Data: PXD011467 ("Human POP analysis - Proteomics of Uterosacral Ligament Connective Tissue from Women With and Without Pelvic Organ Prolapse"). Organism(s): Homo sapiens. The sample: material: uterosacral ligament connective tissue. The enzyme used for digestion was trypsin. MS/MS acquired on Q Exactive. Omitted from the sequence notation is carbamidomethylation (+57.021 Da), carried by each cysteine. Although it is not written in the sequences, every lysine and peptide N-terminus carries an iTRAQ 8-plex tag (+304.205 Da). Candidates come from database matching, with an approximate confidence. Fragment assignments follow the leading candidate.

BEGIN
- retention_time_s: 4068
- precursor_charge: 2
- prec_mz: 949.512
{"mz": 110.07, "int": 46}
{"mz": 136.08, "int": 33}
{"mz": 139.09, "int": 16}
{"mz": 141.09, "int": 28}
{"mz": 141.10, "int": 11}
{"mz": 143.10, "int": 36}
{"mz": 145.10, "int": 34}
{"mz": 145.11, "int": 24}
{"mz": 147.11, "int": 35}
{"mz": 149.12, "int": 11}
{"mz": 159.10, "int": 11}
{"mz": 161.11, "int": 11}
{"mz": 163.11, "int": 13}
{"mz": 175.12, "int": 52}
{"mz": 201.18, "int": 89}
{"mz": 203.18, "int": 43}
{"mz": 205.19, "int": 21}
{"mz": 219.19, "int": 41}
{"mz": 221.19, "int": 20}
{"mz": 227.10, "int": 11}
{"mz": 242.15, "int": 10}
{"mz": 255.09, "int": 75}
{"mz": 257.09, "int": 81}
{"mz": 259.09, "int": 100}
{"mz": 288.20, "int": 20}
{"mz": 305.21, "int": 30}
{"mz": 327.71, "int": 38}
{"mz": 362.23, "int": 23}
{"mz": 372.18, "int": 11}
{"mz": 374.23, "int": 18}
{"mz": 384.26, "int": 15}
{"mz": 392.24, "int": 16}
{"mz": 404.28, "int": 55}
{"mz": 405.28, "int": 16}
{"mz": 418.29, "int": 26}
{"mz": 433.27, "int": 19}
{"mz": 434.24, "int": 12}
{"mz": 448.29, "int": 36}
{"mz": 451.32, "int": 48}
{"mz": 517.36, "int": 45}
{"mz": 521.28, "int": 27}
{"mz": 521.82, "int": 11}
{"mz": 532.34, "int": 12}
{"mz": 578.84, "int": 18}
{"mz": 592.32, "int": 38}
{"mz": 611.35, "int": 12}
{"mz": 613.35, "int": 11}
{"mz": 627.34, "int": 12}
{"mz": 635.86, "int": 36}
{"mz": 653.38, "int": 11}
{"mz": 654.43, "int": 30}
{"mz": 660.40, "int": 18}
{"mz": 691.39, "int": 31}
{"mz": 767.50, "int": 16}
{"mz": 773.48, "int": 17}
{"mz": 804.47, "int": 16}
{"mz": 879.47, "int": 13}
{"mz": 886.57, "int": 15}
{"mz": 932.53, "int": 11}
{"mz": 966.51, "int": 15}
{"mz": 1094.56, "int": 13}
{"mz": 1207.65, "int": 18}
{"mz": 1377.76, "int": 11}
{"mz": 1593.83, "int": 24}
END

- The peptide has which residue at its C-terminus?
  R = arginine.

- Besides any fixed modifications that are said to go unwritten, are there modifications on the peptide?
  No, nothing to report.

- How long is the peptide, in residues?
  14 amino acid residues.

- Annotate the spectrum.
  y1+ = 175.12, y5+ = 653.38, y7+ = 879.47, y8+ = 966.51, y9+ = 1094.56, y10+ = 1207.65, y12+ = 1377.76, b1+ = 392.24, b2+ = 521.28, b3+ = 592.32, b4+ = 691.39, b5+ = 804.47, b6+ = 932.53

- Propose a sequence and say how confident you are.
  SEAVLQSPEFAIFR
Reliability: 0.99

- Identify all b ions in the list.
  b1, b2, b3, b4, b5 and b6.